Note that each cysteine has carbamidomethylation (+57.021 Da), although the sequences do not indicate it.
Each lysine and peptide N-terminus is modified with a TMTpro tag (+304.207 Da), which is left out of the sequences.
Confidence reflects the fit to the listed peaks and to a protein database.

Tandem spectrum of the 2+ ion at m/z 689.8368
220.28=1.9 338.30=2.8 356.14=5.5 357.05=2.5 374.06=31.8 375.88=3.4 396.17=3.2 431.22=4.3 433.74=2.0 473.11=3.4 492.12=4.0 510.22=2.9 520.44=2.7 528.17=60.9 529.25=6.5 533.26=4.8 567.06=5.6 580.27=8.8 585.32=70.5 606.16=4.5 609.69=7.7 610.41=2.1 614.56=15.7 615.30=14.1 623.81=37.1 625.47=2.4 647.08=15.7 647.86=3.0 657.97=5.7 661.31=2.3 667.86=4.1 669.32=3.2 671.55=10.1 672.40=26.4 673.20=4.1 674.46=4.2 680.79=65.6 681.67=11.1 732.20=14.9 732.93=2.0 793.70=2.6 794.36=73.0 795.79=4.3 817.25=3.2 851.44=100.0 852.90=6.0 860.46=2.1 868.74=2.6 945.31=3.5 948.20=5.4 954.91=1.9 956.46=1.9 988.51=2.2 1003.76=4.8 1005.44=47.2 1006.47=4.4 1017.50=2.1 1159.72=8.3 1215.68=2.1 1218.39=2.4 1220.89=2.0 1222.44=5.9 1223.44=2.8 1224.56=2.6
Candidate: GGGGNFGPGPGSN (confidence 99%)
Modified residues: only the fixed ones | Formula: C52[13C]7H88N16[15N]2O20 | Monoisotopic mass: 1377.6598 Da | Error: -0.5 ppm | Explained intensity: 67% | Cleavages seen: 8 of 12 | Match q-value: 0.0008 | Protein's organism: Mus musculus | Residues whose order the peaks leave open: P10-G11, S12-N13
Matched peaks: 374.06 y4, 431.22 y5, 528.17 y6, 585.32 y7, 732.20 y8, 1017.50 y12, 533.26 b4, 647.08 b5, 794.36 b6, 851.44 b7, 1005.44 b9, 1159.72 b11, 356.14 y4-H2O, 510.22 y6-H2O, 988.51 b9-NH3, 680.79 precursor-H2O++, 529.25 y6 iso1, 1006.47 b9 iso1

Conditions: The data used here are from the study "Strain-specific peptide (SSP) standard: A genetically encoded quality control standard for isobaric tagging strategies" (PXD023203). The material is from Mus musculus. Experimental condition: material: liver; mixed channels: liver from 8 mouse strains (129S1/SvImJ, A/J, C57BL/6J, CAST/EiJ, NOD/ShiLtJ, NZO/HlLtJ, PWK/PhJ, WSB/EiJ). Digestion enzyme: trypsin. Note that the data were acquired on Orbitrap Eclipse with CID fragmentation. Low-resolution MS/MS; allow 0.5 m/z on fragment masses.